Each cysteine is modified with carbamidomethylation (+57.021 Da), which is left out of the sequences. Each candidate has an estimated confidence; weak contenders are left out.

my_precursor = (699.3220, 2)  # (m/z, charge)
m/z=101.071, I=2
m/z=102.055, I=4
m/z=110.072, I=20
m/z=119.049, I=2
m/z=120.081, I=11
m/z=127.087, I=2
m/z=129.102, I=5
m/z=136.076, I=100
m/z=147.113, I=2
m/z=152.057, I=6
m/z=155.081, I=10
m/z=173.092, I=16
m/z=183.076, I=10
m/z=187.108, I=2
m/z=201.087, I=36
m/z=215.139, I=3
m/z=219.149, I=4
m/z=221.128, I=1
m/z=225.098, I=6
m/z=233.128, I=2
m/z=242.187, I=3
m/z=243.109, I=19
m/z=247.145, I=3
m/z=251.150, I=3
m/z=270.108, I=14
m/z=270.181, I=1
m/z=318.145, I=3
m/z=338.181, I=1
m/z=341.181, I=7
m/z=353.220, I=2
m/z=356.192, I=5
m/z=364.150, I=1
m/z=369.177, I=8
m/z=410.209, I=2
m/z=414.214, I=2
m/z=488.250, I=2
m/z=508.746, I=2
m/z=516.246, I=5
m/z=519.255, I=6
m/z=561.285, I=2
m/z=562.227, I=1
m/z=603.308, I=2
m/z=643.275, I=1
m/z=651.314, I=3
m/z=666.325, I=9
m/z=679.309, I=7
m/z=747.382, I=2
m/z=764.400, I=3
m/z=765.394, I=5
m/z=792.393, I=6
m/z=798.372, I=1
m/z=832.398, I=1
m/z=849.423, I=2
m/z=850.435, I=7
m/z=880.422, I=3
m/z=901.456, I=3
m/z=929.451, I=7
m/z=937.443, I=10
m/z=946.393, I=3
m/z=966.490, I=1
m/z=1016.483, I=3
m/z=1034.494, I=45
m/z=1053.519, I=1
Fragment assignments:
102.055	a1
110.072	imm H
120.081	imm F
127.087	int. PG-CO
136.076	imm Y
155.081	int. PG
173.092	a2
183.076	b2-H2O
201.087	b2
219.149	int. VF-CO
225.098	y2-H2O
243.109	y2
247.145	int. VF
251.150	int. LH
270.108	int. PGD
318.145	int. YPG
338.181	y3-H2O
356.192	y3
364.150	b3
369.177	int. PGDV
410.209	int. VFY
414.214	int. YLH
508.746	y9-H2O 2+
516.246	int. PGDVF
519.255	y4
561.285	int. FYLH
666.325	y5
679.309	int. PGDVFY
747.382	y6-H2O
765.394	y6
880.422	y7
937.443	y8
1016.483	y9-H2O
1034.494	y9
Candidates, best first:
#1 EAYPGDVFYLHS (very strong)
PTMs: none
Monoisotopic mass: 1396.6299 Da
Precursor mass error: -0.3 ppm

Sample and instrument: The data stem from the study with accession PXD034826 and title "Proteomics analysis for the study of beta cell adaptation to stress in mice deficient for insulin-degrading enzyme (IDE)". Sample from Mus musculus. Conditions of this sample: strain: NOD; material: pancreatic islets. Protease for the digest: trypsin. Spectra from timsTOF. Fragment peaks have been charge-reduced to 1+ wherever their charge could be determined.